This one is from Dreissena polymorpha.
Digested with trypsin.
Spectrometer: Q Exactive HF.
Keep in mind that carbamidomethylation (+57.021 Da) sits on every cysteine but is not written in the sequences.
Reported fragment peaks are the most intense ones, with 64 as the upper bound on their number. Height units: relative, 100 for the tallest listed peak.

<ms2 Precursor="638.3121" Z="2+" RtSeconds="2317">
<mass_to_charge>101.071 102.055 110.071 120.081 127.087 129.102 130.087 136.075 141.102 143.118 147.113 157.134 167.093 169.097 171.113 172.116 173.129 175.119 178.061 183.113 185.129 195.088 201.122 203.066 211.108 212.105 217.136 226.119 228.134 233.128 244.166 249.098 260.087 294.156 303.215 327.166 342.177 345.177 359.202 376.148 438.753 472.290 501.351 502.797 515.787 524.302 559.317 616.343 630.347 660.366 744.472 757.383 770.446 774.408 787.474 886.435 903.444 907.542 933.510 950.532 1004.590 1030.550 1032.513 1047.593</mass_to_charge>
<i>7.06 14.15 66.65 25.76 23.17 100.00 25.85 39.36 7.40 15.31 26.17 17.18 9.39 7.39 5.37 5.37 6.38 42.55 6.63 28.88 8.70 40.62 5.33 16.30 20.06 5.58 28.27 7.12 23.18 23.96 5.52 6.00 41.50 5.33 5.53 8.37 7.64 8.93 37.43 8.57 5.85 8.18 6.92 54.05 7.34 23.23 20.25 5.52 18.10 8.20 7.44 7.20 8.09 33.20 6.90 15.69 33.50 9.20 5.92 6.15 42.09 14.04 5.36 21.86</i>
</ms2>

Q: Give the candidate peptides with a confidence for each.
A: SDGLENTSLPSR
Est. probability: 0.99
Other contenders: -

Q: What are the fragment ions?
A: 102.06 = immonium E, 175.12 = y1, 203.07 = b2, 260.09 = b3, 342.18 = y3-NH3, 359.20 = y3, 472.29 = y4, 559.32 = y5, 660.37 = y6, 757.38 = y7-NH3, 774.41 = y7, 886.44 = y8-NH3, 903.44 = y8